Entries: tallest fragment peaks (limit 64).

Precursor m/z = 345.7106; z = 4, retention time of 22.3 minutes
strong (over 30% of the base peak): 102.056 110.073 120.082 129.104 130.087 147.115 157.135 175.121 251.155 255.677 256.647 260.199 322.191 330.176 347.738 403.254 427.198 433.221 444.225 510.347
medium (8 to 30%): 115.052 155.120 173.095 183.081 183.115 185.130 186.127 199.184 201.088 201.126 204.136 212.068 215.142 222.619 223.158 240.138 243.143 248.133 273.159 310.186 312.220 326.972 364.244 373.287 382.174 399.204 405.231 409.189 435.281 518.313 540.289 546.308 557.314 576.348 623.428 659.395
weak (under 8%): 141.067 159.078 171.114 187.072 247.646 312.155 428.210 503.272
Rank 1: KGSGNLEAIHIIK (confidence 99%)
From protein: T-complex protein 1 subunit beta (CCT2, P78371); Residues: 191-203; Measured neutral mass: 1378.813 Da; Stretches of unproven order: K1-G2, G4-N5
Labelled peaks: 102.056 is imm. E; 110.073 is imm. H; 129.104 is y1-H2O+; 130.087 is y1-NH3+; 147.115 is y1+; 157.135 is int(AI-CO); 173.095 is int(EA-CO); 183.081 is int(EA-H2O); 185.130 is int(AI); 186.127 is b2+; 201.088 is int(EA); 222.619 is b5++; 223.158 is int(IH-CO); 251.155 is int(IH); 255.677 is y4++; 260.199 is y2+; 273.159 is b3+; 312.220 is y5++; 322.191 is int(AIH); 347.738 is y6++; 373.287 is y3+; 403.254 is y7-H2O++; 427.198 is b5-NH3+; 444.225 is b5+; 510.347 is y4+; 540.289 is b6-NH3+; 557.314 is b6+; 623.428 is y5+

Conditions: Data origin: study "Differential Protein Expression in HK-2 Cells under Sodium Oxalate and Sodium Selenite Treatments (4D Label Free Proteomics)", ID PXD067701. The sample originates from Homo sapiens. Protein digestion was performed with trypsin. Recorded with HCD fragmentation (instrument: Q Exactive).